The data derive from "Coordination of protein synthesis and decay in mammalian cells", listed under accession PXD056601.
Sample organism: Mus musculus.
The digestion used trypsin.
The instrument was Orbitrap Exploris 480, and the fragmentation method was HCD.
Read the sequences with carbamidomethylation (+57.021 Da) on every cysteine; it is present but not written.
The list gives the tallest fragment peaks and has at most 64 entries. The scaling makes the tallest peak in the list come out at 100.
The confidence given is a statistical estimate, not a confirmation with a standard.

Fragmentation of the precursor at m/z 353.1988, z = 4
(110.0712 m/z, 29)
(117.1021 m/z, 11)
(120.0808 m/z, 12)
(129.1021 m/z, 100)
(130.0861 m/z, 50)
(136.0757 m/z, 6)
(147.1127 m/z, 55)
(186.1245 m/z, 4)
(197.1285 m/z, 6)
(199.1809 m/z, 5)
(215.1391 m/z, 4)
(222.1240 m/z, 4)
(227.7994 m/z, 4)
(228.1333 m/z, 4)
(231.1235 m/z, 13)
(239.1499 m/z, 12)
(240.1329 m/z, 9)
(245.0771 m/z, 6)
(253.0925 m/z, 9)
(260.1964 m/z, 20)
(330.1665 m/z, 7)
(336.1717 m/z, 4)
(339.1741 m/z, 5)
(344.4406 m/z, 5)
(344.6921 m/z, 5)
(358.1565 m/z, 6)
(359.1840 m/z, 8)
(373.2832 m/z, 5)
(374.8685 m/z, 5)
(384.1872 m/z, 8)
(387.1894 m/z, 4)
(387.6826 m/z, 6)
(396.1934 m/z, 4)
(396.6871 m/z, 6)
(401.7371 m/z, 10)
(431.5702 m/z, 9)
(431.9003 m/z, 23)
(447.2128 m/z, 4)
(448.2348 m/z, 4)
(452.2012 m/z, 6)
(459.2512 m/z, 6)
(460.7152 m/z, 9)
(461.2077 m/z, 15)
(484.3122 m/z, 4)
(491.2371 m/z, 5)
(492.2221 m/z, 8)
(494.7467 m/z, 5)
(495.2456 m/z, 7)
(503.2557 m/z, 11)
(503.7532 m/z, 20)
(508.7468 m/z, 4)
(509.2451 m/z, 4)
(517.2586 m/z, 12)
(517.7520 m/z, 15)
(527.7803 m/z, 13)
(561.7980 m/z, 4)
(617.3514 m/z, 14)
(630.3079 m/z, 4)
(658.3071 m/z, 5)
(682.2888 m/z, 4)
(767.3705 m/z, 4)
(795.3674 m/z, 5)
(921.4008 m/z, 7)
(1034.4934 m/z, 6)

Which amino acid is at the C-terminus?
Lysine, written K.

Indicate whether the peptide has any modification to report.
No modifications to list.

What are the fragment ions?
y1 = 147.11 | y2 = 260.20 | y3 = 373.28 | y5 = 617.35 | y7^2 = 401.74 | y8^2 = 459.25 | y9^2 = 527.78 | b2 = 228.13 | y1-18 = 129.10 | y1-17 = 130.09 | y4-18 = 484.31 | int(QKHD) = 509.25 | imm H = 110.07

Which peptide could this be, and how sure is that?
VQKHDGKDEIIK - 99%

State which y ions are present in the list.
y1, y2, y3, y5, y7, y8 and y9.

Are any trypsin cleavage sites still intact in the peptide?
Number missed: 2, directly after K3 and K7.

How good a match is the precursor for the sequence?
The calculated m/z equals 353.1991; accordingly, the error equals -0.9 ppm.